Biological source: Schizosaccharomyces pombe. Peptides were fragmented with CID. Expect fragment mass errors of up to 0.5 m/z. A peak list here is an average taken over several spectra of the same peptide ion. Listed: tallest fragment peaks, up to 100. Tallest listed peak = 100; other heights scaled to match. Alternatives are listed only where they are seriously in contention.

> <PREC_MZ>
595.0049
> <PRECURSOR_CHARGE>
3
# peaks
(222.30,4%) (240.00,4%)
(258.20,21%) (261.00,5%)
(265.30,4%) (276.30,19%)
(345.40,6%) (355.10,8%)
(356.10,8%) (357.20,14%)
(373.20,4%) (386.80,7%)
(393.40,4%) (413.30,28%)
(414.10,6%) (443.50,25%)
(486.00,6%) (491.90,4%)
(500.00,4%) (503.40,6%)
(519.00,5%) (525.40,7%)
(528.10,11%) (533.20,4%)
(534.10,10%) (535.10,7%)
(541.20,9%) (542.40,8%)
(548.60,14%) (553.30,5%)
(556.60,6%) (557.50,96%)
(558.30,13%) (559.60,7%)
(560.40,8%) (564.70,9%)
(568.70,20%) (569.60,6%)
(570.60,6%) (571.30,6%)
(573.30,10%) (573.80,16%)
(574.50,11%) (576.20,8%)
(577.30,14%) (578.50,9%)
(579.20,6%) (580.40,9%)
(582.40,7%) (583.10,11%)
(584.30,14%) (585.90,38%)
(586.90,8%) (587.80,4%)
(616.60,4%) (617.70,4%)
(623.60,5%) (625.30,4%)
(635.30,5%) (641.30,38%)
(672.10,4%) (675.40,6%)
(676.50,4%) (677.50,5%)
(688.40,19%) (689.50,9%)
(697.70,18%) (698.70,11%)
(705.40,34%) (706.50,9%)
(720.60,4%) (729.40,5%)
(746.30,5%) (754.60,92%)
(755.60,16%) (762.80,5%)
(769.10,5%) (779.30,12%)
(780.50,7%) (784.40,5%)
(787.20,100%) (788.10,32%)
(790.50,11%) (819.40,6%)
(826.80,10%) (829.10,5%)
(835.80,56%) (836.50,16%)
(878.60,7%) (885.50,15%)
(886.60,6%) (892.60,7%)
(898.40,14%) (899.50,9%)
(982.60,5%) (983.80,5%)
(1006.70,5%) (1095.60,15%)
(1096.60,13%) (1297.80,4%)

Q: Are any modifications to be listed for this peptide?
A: No modifications to list.

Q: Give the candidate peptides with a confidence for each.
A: LPYEILRPIPSIDEK, probability 99%

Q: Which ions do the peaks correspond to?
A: y2-H2O at 258.20, y2 at 276.30, y3-H2O at 373.20, b7++ at 443.50, b8++ at 491.90, b4 at 503.40, y9++ at 528.10, b9++ at 548.60, y14+++ at 557.50, y5-H2O at 573.30, y10++ at 584.30, y11++ at 641.30, y6 at 688.40, y6 M+1 at 689.50, y12++ at 705.40, b6 at 729.40, b13++ at 754.60, y13++ at 787.20, y14++ at 835.80, b7 at 885.50, b7 M+1 at 886.60, y8 at 898.40, y8 M+1 at 899.50, b8 at 982.60, b9 at 1095.60, b9 M+1 at 1096.60

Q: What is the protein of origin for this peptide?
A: Sister chromatid cohesion protein pds5 (pds5, Q9HFF5), residues 1073 to 1087.

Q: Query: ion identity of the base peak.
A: The ion y13++ accounts for m/z 787.20: the last 13 residues (YEILRPIPSIDEK), charge 2+.

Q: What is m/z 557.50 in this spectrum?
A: Peak at m/z 557.50, assigned y14+++: the last 14 residues (PYEILRPIPSIDEK), charge 3+.

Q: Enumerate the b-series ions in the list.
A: b4, b6, b7, b8, b9 and b13.